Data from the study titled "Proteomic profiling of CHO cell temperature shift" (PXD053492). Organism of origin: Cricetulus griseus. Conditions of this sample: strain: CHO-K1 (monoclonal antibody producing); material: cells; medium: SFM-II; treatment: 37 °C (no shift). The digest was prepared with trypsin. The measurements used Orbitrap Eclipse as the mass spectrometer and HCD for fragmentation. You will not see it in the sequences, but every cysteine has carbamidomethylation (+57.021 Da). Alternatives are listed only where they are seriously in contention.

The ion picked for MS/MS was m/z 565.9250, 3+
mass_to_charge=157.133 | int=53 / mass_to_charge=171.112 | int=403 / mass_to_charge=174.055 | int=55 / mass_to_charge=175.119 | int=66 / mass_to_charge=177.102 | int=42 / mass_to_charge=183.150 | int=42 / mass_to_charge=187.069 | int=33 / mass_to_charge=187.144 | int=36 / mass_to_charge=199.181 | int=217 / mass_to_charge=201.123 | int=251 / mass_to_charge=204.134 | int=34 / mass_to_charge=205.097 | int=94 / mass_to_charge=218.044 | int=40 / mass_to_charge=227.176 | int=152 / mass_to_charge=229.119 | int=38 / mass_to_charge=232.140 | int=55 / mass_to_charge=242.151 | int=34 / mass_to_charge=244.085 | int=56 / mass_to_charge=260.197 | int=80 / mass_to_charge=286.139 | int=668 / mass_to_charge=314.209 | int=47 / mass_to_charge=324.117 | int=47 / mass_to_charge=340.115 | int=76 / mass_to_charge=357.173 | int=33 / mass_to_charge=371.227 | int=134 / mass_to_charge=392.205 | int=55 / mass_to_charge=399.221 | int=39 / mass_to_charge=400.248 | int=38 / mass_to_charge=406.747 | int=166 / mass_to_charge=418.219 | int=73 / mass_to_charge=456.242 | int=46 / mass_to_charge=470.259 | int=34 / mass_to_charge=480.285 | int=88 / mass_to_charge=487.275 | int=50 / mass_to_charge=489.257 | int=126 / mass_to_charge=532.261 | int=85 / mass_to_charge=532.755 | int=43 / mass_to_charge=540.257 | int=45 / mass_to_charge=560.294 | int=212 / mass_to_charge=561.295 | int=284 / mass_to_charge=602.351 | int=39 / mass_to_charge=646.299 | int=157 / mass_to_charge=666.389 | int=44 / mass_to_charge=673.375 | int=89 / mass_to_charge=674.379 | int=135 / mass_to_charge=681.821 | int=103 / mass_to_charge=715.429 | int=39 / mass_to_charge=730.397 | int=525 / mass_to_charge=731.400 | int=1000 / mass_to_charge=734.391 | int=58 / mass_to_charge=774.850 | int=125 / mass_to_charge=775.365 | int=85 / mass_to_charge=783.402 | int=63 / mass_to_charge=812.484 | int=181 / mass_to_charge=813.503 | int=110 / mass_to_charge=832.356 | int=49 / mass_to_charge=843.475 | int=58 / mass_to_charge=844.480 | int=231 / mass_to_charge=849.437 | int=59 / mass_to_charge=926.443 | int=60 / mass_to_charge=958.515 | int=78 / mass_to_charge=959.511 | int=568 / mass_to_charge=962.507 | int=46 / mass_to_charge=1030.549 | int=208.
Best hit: FGEAPMHFCEVMLK
How sure: 0.90
Modified residues: only the fixed ones; Chemical formula: C76H114N18O20S3; Calculated mass: 1694.7619 Da; Intensity explained: 9%; Bonds covered: 7 of 13; Precursor neutral mass: 1694.753 Da; Residues the ladder does not order: P5-M6, F8-M12, L13-K14
Fragment ions: 646.299 is y10++ | 774.850 is y13++ | 681.821 is y11++ | 205.097 is b2 | 532.261 is y8++ | 260.197 is y2 | 926.443 is y7 | 177.102 is a2
Apparently also in the isolation window: VADIGLAAWGR [z=2] - 171.112 is b2 | 175.119 is y1 | 232.140 is y2 | 286.139 is b3 | 399.221 is b4 | 418.219 is y3 | 456.242 is b5 | 489.257 is y4 | 560.294 is y5 | 673.375 is y6 | 730.397 is y7 | 958.515 is y9